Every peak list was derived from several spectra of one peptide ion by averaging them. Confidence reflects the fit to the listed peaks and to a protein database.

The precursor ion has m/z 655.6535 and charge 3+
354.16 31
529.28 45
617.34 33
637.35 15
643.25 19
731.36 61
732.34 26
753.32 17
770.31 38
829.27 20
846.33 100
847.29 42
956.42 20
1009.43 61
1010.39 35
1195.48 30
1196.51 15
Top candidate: KKQDNGVWYDDSSAPVR
Estimated confidence: 90%
Calculated monoisotopic mass: 1963.9388 Da
Share of listed intensity explained: 85%
Backbone bonds with an ion: 4 of 16
Protein match: Phosphoenolpyruvate carboxykinase (ATP) (Q9SLZ0)
Peaks accounted for:
354.16  y3-NH3
529.28  y5
643.25  a6
731.36  y7
732.34  y7 13C
753.32  b7-NH3 or b13-H2O++
770.31  b7
829.27  y8-NH3
846.33  y8 or b15++
956.42  b8
1009.43  y9
1010.39  y9 13C
1195.48  y10
1196.51  y10 13C

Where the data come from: Species sampled: Zea mays. Fragmentation type: HCD. Fragment tolerance: 0.5 m/z.